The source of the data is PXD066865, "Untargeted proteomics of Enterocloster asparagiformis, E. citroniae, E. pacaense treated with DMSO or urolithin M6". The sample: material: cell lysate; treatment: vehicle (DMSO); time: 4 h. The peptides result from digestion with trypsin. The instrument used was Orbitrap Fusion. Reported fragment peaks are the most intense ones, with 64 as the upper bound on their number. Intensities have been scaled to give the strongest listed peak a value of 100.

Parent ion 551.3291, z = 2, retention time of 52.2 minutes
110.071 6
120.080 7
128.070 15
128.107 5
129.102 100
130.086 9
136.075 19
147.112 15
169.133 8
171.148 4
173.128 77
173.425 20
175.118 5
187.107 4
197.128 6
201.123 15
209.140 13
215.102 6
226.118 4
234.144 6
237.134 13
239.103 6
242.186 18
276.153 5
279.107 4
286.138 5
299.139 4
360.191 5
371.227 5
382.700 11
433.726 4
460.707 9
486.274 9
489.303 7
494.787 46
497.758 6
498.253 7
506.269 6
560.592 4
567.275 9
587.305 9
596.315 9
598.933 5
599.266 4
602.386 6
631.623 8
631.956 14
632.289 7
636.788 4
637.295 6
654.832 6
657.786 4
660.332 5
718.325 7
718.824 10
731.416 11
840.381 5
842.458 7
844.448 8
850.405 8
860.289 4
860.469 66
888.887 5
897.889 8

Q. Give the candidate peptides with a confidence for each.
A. {"IKEEITQLK": "99%"}

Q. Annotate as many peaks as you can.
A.
y1-H2O	129.10
y7	860.47
y8²⁺	494.79
b2	242.19
y1	147.11
y1-NH3	130.09
y8-NH3²⁺	486.27
y4	489.30
b7	842.46
y5	602.39
b3	371.23

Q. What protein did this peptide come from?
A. Deoxyribose-phosphate aldolase (deoC, A0ABV1DFT5, Enterocloster hominis), residues 107 to 115.

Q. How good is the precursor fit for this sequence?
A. The theoretical value, m/z 551.3293, yields a relative error of -0.4 ppm.

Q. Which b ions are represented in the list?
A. b2, b3 and b7.